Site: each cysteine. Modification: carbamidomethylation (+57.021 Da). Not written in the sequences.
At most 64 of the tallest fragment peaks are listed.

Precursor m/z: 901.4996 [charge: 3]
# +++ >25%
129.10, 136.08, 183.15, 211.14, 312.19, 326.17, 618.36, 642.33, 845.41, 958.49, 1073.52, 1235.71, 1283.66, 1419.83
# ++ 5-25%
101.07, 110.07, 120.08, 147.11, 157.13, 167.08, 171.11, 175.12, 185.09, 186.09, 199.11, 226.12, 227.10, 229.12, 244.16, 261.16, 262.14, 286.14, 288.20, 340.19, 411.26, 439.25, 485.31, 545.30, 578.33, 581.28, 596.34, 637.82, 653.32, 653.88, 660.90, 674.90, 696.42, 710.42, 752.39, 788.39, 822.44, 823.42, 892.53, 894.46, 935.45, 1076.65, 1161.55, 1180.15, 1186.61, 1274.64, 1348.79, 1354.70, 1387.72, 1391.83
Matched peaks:
immonium Q	101.07
internal PS-H2O	167.08
internal IG	171.11
y(1)	175.12
internal LP-CO	183.15
internal PS	185.09
internal GGA	186.09
internal LP	211.14
internal LD	229.12
internal DIG	286.14
y(2)	288.20
internal PLD	326.17
internal PILD	439.25
y(4)	545.30
b(11) 2+	618.36
y(12) 2+	642.33
b(12) 2+	674.90
b(13) 2+	710.42
y(7)	788.39
y(8)	845.41
y(9)	958.49
y(10)	1073.52
y(22) 2+	1180.15
y(11)	1186.61
b(11)	1235.71
y(12)	1283.66
b(12)	1348.79
y(13)	1354.70
a(13)	1391.83
b(13)	1419.83
Best match: TNKPSRLPILDIAPLDIGGADQEIR [99%]
Mods: none
Molecular formula: C118H200N34O38
Bonds covered: 12 of 24
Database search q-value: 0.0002
Measured neutral mass: 2701.477 Da
Residues whose order the peaks leave open: T1-K3, P4-D11, G19-D21, Q22-E23

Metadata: Cleavage enzyme: trypsin. Mass spectrometer: Q Exactive HF-X.